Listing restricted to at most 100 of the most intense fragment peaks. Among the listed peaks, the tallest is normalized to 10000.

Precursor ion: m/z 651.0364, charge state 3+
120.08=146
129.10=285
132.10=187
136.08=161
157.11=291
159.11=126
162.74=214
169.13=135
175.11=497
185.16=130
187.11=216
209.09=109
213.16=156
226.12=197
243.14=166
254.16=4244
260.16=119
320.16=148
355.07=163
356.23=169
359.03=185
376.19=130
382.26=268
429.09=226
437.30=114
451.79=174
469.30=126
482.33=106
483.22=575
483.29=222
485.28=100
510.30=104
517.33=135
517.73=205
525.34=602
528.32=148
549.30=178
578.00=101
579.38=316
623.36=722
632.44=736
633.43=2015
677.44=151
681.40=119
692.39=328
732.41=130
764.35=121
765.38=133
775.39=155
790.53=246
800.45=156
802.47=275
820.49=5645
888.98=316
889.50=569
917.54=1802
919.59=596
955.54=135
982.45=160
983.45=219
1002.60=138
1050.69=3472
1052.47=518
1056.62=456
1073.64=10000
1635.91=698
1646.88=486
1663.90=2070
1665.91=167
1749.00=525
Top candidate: NKIEKIYIM[Oxidation]KADTVIVG 90%
Modifications: oxidation on M9 | Elemental formula: C88H151N21O26S | Monoisotopic mass: 1950.0860 Da | Explained intensity: 13% | Bond coverage: 9 of 16 | Protein match: Tumor necrosis factor receptor superfamily member 8 (TNFRSF8, P28908) | Species: Homo sapiens | Order taken from the database: N1-K2, K5-Y7, K10-D12, T13-V14, V16-G17
Peak assignments: 136.08 Imm-Y; 175.11 y2; 226.12 b2-NH3; 243.14 b2; 356.23 b3; 485.28 b4; 732.41 b12++; 802.47 y8; 889.50 b7; 1002.60 b8; 1635.91 a14; 1646.88 b14-NH3; 1663.90 b14

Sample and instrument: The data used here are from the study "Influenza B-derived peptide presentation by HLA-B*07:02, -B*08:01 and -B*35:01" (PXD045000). The sample material stems from Homo sapiens. Recorded for this sample: strain: C1R.B*07:02; material: B-lymphoblastoid cells; genotype: transfected with HLA-B*07:02; treatment: uninfected; extract: HLA class I peptides immunopurified with W6/32 antibody; fraction: pool 3. The samples were not digested with a protease. The spectra were recorded on Q Exactive.